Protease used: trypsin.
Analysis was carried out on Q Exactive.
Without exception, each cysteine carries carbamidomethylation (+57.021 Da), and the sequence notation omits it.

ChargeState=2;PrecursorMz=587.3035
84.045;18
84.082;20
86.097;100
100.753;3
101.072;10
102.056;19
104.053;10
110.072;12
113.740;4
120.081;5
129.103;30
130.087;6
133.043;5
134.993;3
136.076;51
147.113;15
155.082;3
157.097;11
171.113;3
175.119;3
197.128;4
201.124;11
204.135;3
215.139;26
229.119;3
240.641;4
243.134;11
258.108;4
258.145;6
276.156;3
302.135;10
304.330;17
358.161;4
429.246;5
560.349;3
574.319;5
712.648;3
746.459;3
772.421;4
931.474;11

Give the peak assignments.
147.11 y1 +K | 276.16 y2 +E | 574.32 y5 +GIQ | 931.47 y8 +DLE | 243.13 b2 +LE | 358.16 b3 +D | 129.10 y1-H2O | 130.09 y1-NH3 | 258.15 y2-H2O | 215.14 a2 | 84.05 immonium E-H2O | 84.08 immonium K-NH3 | 86.10 immonium L/I | 101.07 immonium Q | 102.06 immonium E

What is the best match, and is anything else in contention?
* LEDLEGIQEK, probability 0.99

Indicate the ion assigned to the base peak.
The signal at m/z 86.097 is annotated immonium L/I: the immonium ion of leucine or isoleucine.

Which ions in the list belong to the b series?
b2 and b3.